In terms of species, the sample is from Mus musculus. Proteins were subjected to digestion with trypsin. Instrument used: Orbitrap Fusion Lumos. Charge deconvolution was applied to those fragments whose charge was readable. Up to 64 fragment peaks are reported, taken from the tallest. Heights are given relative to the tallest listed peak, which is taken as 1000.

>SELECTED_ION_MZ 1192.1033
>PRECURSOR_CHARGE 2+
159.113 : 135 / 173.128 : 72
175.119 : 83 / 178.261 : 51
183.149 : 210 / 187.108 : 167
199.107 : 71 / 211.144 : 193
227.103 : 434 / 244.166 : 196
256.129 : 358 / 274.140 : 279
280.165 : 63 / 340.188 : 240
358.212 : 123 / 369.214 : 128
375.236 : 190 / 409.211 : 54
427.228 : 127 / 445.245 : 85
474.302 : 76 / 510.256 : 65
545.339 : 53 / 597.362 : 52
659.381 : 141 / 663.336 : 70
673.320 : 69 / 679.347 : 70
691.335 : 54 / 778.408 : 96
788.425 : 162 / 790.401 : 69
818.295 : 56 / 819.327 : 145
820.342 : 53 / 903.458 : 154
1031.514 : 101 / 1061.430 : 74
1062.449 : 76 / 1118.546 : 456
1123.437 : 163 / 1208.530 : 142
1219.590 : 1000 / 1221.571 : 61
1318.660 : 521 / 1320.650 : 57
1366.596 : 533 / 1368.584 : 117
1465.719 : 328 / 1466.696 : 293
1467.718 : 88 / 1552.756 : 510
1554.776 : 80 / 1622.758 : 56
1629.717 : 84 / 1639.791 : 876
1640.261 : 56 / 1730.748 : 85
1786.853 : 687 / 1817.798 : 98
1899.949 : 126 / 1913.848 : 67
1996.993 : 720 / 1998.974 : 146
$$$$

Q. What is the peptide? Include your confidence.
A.
1. SVSLPIFSSFVTSQDENAVSLR, probability 90%

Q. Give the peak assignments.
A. y1 +R 175.119 | y3 +SL 375.236 | y4 +V 474.302 | y5 +A 545.339 | y6 +N 659.381 | y7 +E 788.425 | y8 +D 903.458 | y9 +Q 1031.514 | y10 +S 1118.546 | y11 +T 1219.590 | y12 +V 1318.660 | y13 +F 1465.719 | y14 +S 1552.756 | y15 +S 1639.791 | y16 +F 1786.853 | y17 +I 1899.949 | y18 +P 1996.993 | b2 +SV 187.108 | b3 +S 274.140 | b6 +LPI 597.362 | y3-NH3 358.212 | y15-NH3 1622.758 | b3-H2O 256.129 | b4-H2O 369.214 | a2 159.113 | internal LP-CO 183.149 | internal LP 211.144 | internal PIFS 445.245 | internal PIFSSF 679.347

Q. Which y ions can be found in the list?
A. y1, y3, y4, y5, y6, y7, y8, y9, y10, y11, y12, y13, y14, y15, y16, y17 and y18.

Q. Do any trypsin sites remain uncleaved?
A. The peptide contains none.